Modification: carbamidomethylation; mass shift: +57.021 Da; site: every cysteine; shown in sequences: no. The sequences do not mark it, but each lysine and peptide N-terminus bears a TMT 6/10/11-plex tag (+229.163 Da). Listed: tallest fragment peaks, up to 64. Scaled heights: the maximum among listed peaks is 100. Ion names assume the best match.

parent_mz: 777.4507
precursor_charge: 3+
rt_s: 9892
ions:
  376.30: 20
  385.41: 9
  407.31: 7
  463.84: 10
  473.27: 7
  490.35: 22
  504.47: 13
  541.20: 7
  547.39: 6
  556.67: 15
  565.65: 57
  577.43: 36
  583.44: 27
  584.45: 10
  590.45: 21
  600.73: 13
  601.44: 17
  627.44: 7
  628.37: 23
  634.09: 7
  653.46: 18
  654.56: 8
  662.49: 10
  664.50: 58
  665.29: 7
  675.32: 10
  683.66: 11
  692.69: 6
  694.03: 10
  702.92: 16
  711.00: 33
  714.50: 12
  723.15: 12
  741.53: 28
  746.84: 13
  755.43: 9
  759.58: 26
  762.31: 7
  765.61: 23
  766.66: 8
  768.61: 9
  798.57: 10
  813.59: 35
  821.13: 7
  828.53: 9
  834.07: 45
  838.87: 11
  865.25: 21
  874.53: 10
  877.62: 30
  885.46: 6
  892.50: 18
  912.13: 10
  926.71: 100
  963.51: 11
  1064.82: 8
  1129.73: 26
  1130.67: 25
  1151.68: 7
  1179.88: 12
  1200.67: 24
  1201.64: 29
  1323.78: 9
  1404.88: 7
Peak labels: 376.30 (y1 +K), 490.35 (y2 +N), 577.43 (y3 +S), 664.50 (y4 +S), 892.50 (y6 +DI), 963.51 (y7 +A), 1151.68 (y9 +ST), 1404.88 (y12 +PGV), 702.92 (y12²⁺), 714.50 (b6), 813.59 (b7 +V), 407.31 (b7²⁺), 926.71 (b8 +L), 541.20 (b10²⁺ +PG), 1179.88 (b11 +V), 590.45 (b11²⁺), 634.09 (b12²⁺ +S), 834.07 (b16²⁺), 877.62 (b17²⁺ +S), 874.53 (y6-H2O), 694.03 (y12-H2O²⁺), 711.00 (b14-H2O²⁺), 768.61 (b15-H2O²⁺), 912.13 (b18-H2O²⁺), 759.58 (y13²⁺ or y5-H2O)
First choice: SGIGAVVLPGVSTADISSNK (prob. 0.99)
Mods: only the fixed ones | Error: +1.9 ppm | Intensity explained: 50% | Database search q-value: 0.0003 | Source protein: Histone-lysine N-methyltransferase 2C (KMT2C, Q8NEZ4) | Location: 914-933 | Protein's organism: Homo sapiens | Neutral mass: 2329.330 Da | Residues the ladder does not order: S1-V6, P9-G10, D15-I16

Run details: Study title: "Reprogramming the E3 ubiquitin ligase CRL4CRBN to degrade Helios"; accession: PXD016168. Organism: Homo sapiens. The sample: run type: fraction series; strain: Jurkat; material: cells; health: T-cell acute lymphoblastic leukemia cell line; time: 4 hours; tmt channels: vehicle (DMSO) x3, ALV1 1 µM, ALV2 1 µM; fraction: 18. Proteolytic enzyme: trypsin. Mass spectrometer Orbitrap Fusion Lumos, fragmentation CID. Expect fragment mass errors of up to 0.5 m/z.